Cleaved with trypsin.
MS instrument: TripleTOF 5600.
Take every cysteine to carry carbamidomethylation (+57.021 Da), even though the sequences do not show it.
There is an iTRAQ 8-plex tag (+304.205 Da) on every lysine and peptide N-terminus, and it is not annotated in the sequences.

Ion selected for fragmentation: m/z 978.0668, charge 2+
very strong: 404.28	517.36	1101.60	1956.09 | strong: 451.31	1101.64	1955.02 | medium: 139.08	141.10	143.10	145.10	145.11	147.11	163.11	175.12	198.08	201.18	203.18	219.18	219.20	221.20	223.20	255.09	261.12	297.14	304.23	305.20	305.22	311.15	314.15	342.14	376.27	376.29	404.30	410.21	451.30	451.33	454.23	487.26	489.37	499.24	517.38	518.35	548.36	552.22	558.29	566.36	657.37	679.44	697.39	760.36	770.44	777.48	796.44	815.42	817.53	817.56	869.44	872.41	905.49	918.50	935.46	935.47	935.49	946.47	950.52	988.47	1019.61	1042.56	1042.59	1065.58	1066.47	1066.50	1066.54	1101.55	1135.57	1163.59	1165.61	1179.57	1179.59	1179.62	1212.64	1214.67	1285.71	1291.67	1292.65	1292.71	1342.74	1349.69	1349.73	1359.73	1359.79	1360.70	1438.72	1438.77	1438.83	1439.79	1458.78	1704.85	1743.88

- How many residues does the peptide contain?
  Number of residues: 11.

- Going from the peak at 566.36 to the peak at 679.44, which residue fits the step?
  The gap equals 113.08 and corresponds to leucine or isoleucine (L/I), which has a residue mass of 113.08.

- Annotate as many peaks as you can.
  b1 404.28
b2 517.36
y1 451.31
y9 1438.77
y6 1065.58
y3 679.44
a1 376.29
a2 489.37
b4 777.48
b6 1019.61
y2 566.36

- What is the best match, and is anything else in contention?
  VLPYLEQELDK (firm)

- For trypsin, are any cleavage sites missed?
  No missed cleavages.

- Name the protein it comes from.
  glyoxylate reductase (NADP(+)) (Ahy_B09g094879, A0A444XCB6), residues 12 to 22 (not unique: other genes encoding it, 1).